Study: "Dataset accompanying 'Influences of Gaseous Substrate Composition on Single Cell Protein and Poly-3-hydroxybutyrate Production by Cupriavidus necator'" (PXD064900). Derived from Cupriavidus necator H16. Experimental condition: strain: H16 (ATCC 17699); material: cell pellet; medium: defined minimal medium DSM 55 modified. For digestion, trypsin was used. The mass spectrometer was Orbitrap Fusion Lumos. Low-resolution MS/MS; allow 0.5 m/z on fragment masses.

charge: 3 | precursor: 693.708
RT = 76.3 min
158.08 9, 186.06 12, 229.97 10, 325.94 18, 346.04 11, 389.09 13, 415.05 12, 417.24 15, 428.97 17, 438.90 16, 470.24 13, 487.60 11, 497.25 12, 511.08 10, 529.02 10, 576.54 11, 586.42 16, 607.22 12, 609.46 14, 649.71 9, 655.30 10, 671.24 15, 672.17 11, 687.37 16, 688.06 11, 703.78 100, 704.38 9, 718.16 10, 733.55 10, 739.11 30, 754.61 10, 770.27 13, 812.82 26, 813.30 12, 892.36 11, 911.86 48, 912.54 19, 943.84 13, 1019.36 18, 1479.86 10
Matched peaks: 158.08 (a2 or y1-NH3), 186.06 (b2), 229.97 (y4++), 655.30 (b7-H2O or y14++), 688.06 (precursor-H2O+++), 703.78 (y15++), 733.55 (b17++), 739.11 (y16++), 770.27 (b8), 812.82 (y17++), 911.86 (y19++)
Sequence: NAAPTFAPAATPAAAAARPSVR [strong]
Modified residues: none
Formula: C91H147N29O27
Monoisotopic mass: 2078.1021 Da
Share of listed intensity explained: 43%
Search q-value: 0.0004
Neutral mass: 2078.102 Da
Residues the ladder does not order: N1-A2, P4-T5, A9-A17, P19-R22